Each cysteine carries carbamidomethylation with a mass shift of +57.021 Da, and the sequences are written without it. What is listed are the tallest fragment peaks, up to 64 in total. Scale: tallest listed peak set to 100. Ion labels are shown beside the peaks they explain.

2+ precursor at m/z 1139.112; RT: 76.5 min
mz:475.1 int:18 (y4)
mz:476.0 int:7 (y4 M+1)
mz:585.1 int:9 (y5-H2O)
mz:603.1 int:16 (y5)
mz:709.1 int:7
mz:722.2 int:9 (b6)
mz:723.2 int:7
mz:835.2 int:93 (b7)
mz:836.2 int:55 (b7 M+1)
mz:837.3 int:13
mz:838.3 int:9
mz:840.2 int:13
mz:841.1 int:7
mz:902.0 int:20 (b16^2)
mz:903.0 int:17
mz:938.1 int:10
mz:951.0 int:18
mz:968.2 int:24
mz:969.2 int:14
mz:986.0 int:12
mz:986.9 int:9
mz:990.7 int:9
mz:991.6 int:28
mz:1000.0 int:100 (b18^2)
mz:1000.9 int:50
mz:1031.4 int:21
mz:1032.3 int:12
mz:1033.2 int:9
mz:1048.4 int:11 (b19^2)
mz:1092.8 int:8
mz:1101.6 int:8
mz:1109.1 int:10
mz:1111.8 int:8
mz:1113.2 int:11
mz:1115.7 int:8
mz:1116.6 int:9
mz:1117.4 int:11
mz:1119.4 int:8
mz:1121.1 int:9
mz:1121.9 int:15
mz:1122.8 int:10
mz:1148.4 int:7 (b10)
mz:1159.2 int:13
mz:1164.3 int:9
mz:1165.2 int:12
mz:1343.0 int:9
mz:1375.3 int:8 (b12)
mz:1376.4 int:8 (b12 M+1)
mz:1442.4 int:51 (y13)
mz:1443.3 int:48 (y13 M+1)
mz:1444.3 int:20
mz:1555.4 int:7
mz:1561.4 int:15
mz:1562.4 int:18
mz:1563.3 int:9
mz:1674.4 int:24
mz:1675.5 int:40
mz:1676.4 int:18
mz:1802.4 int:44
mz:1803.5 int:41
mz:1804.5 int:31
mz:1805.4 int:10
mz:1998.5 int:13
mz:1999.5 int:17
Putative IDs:
  KYGPIYIPSENLSVIQPVPY [0.99]
Elemental formula: C109H165N23O30; Explained intensity: 38%; Bond coverage: 8 of 19; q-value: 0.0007; Peptide ends: one end was not made by the enzyme; Residues whose order the peaks leave open: K1-Y6, P8-E10, N11-L12, S13-I15, P17-V18

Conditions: Digestion was done with trypsin. Fragmentation mode: CID. Low-resolution MS/MS; allow 0.5 m/z on fragment masses.